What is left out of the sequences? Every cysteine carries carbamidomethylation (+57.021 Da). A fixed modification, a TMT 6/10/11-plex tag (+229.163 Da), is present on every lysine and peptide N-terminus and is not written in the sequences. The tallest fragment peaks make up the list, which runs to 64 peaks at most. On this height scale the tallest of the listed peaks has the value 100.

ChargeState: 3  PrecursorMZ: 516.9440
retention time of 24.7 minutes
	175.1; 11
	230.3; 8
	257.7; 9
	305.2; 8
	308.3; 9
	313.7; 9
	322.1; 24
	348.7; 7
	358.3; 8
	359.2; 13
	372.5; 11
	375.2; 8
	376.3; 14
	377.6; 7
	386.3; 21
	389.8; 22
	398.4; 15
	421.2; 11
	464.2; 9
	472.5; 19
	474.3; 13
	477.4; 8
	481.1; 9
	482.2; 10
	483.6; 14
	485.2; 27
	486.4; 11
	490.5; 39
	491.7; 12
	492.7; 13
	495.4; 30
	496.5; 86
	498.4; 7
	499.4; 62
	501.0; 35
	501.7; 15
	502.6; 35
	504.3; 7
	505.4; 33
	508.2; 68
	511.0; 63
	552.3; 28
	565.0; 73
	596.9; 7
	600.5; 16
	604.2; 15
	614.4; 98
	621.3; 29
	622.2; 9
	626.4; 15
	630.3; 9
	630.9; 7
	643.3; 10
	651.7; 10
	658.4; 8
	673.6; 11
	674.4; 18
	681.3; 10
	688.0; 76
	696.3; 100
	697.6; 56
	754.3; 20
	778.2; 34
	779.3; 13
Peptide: QREQPEMVFR (confidence 0.99)
Modified residues: only the fixed ones; Chemical formula: C64[13C]4H110N19[15N]O19S; Share of listed intensity explained: 39%; Cleavages seen: 9 of 9; Protein: Protein transport protein Sec24D (SEC24D, O94855); Organism: Homo sapiens
Annotation: y1 (175.1), b2²⁺ (257.7), y2-NH3 (305.2), y2 (322.1), b1 (358.3), b4²⁺ (386.3), y6²⁺ (389.8), y3 (421.2), b6²⁺ (499.4), p-H2O³⁺ (511.0), y4 (552.3), b7²⁺ (565.0), b8²⁺ (614.4), b3-NH3 (626.4), b3 (643.3), y5 (681.3), b9²⁺ (688.0), y6 (778.2), y6 isotope (779.3)

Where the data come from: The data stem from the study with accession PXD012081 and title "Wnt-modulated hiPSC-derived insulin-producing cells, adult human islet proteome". Sample origin: Homo sapiens. Sample details: run type: fraction series; material: hiPSC-derived pancreatic endocrine cells and adult pancreatic islets (mixed in TMT pool); extract: basic pH reversed-phase peptide fraction. The proteins were cleaved with trypsin. Spectra from Orbitrap Fusion, fragmentation method CID. Fragment tolerance: 0.5 m/z.